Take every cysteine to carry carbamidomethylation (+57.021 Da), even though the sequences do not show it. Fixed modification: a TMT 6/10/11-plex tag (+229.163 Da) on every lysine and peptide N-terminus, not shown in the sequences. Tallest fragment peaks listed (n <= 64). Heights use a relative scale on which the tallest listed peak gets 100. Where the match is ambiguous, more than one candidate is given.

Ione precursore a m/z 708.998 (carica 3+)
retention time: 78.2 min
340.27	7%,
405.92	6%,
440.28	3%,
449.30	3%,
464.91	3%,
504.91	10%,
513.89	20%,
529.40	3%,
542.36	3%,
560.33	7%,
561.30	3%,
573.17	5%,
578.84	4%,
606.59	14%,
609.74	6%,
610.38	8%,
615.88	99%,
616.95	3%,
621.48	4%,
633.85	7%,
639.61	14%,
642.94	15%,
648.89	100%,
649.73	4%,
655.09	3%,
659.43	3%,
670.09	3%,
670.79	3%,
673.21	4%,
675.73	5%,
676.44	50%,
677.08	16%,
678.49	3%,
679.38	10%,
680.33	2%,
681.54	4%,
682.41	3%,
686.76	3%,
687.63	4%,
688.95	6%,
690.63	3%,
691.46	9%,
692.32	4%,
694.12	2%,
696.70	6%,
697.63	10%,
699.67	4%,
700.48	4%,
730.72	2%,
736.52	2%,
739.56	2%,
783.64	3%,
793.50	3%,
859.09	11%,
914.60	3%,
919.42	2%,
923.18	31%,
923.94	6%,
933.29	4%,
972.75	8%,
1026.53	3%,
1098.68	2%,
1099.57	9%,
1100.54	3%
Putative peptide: GPGTHMSEPPHNNMQVY (secure)
Mods: only the fixed ones
Formula: C88[13C]4H138N25[15N]O28S2
Calculated mass: 2123.9720 Da
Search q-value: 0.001
Protein match: Neurogenic locus notch homolog protein 2 (NOTCH2, Q04721)
Residues: 2454-2470
Species: Homo sapiens
Measured neutral mass: 2123.972 Da
Peak annotations: 1099.57 y9; 542.36 b4; 1026.53 b8; 513.89 b8 2+; 736.52 b12 2+; 859.09 b14 2+; 923.18 b15 2+; 615.88 b15 3+; 648.89 b16 3+; 504.91 b8-H2O 2+; 679.38 b5 or b11 2+; 1100.54 y9 isotope

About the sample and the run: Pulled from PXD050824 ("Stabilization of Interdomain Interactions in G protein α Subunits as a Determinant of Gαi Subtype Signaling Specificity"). In terms of species, the sample is from Homo sapiens. Proximity-labeling proteomics compared the interaction partners of the closely related G protein subunits Gαi1 and Gαi2 to explain why Gαi1 engages targets such as PDZ-RhoGEF more strongly. Labeled proteins were digested on bead, multiplexed with TMT 11-plex and fractionated, so each run mixes all conditions. Protease for the digest: trypsin. The measurements used Orbitrap Fusion as the mass spectrometer and CID for fragmentation. Fragments were measured at unit resolution, so match them within 0.5 m/z.